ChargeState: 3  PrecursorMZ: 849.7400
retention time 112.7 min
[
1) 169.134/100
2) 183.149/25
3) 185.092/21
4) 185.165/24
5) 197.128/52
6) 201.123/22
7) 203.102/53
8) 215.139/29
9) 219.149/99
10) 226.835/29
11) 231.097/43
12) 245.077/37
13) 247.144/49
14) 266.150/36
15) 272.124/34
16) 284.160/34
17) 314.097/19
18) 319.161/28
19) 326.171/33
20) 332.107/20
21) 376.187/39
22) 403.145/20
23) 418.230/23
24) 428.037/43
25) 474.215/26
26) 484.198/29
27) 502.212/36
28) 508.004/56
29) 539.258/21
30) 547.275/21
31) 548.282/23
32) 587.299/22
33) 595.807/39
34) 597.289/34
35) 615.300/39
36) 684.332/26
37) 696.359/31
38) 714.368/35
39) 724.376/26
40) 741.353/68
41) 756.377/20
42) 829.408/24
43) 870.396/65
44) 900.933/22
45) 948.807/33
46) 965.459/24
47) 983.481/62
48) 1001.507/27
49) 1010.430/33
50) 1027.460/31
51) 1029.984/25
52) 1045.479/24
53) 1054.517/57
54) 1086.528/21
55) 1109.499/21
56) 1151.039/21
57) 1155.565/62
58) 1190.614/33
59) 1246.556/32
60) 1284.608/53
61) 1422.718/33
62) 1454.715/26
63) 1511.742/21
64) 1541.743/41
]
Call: FVEIEEGVEGLVHVSEMDWTNK - very likely
Precursor mass error: -0.7 ppm
Share of listed intensity explained: 18%
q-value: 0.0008
Protein: Small ribosomal subunit protein bS1 (rpsA, P0AG69)
Protein positions: 293-314
Precursor neutral mass: 2546.198 Da
Stretches of unproven order: F1-V2, G7-V12, S15-D18, W19-K22
What each peak is: y4 548.282 | y8 1010.430 | y9 1109.499 | y10 1246.556 | y16^2 900.933 | y17^2 965.459 | y18^2 1029.984 | y19^2 1086.528 | y20^2 1151.039 | b2 247.144 | b3 376.187 | a2 219.149

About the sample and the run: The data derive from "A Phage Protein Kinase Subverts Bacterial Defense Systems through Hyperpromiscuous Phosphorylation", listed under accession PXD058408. The sample comes from Escherichia coli. The sample: material: cells. Digest: trypsin. Fragmented by HCD.